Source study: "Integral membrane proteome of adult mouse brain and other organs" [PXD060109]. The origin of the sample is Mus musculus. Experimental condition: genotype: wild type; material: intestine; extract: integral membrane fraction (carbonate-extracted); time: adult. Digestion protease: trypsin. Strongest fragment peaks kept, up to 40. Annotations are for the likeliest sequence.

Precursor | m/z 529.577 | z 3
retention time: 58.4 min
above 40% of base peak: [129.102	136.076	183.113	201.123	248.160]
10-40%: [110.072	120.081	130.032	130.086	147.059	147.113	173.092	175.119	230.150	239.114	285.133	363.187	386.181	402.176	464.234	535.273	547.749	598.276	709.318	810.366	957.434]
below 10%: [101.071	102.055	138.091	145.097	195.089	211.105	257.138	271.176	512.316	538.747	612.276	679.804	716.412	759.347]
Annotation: a1 102.055, immonium H 110.072, immonium F 120.081, y1-H2O 129.102, y1-NH3 130.086, immonium Y 136.076, y1 147.113, y3-H2O++ 173.092, a2 201.123, b2-H2O 211.105, y2-H2O 230.150, internal-TH 239.114, y2 248.160, internal-HF-CO 257.138, internal-HF 285.133, y3 363.187, internal-THF 386.181, internal-YTH 402.176, y4 464.234, y5 535.273, y9-H2O++ 538.747, y9++ 547.749, y10++ 598.276, b5-H2O 612.276, y11++ 679.804, y6 709.318, b6-H2O 759.347, y7 810.366, y8 957.434
Best match: EVYTHFTC[Propionamide]ATDTK
Estimated probability: 0.90
Chemical formula: C69H103N17O24S | Explained intensity: 77% | Source protein: Guanine nucleotide-binding protein G(i) subunit alpha-3 (Gnai3, Q9DC51) | Position in protein: 318-330 | Organism: Mus musculus | Order not shown by the fragments: E1-V2